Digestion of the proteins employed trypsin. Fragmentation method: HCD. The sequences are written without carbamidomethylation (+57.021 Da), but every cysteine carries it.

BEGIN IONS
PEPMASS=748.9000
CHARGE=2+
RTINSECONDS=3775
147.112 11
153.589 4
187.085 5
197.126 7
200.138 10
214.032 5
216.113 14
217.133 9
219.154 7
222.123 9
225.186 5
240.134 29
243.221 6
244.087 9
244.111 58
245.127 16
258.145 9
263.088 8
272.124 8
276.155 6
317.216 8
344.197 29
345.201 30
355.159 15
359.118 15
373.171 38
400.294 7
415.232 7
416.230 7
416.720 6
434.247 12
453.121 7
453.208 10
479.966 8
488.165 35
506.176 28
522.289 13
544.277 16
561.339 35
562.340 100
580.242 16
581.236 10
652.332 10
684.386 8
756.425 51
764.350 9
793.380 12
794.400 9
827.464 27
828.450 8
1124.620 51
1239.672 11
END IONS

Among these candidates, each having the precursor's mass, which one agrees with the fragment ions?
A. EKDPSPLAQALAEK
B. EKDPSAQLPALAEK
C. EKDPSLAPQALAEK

The answer is EKDPSLAPQALAEK, option C.

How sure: confident, 99%
What each peak is: 147.112 (y1), 240.134 (b2-18), 258.145 (b2), 276.155 (y2), 355.159 (b3-18), 373.171 (b3), 652.332 (b6-18), 684.386 (y13(2+)), 756.425 (y7), 827.464 (y8), 1124.620 (y11), 1239.672 (y12)